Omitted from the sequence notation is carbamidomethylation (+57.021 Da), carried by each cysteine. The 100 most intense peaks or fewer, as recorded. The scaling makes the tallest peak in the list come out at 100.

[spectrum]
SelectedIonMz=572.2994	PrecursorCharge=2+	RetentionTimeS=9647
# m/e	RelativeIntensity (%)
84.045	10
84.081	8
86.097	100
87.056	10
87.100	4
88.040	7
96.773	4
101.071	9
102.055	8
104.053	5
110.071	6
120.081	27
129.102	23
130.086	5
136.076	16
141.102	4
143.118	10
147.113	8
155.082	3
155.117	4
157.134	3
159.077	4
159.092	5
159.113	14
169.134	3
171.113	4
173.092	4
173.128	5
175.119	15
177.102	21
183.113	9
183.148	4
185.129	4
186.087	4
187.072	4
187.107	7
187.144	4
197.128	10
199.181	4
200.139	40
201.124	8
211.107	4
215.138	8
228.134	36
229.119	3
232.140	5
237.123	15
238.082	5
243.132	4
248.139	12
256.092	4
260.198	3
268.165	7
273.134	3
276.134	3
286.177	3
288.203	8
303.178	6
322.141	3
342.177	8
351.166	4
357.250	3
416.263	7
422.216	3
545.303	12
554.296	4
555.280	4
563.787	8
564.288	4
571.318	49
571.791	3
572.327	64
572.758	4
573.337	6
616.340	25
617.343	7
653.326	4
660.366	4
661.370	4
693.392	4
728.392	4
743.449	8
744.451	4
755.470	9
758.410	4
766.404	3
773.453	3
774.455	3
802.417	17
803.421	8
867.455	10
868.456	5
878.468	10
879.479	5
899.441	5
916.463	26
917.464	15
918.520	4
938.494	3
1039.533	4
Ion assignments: 86.097 [imm L/I]; 200.139 [a2]; 228.134 [b2]; 916.463 [y8]; 616.340 [y6]; 802.417 [y7]; 175.119 [y1]; 917.464 [y8 13C]; 545.303 [y5]; 84.045 [imm E-H2O]; 87.056 [a1]; 803.421 [y7 13C]; 342.177 [b3]; 102.055 [imm E]; 215.138 [int EL-CO]; 563.787 [precursor-NH3²⁺]; 617.343 [y6 13C]; 416.263 [y4]; 303.178 [y3]; 159.092 [imm W]; 899.441 [y8-NH3]; 232.140 [y2]; 564.288 [precursor-NH3²⁺ 13C]; 211.107 [b2-NH3]; 87.100 [imm L/I 13C]; 243.132 [int EL]; 185.129 [int LA]; 157.134 [int LA-CO]
Match: NLNWAELAGR
Confidence: 0.99
Modifications: none
Chemical formula: C50H78N16O15
Precursor mass error: +0.9 ppm
Explained intensity: 42%
Backbone bonds with an ion: 8 of 9
Measured neutral mass: 1142.584 Da
Stretches of unproven order: N1-L2

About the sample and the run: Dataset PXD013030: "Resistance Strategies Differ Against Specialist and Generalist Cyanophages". Experimental condition: organism: Synechococcus; treatment: cyanophage infection. The digesting enzyme was trypsin. Mass spectrometer: Q Exactive. Fragmentation method: HCD.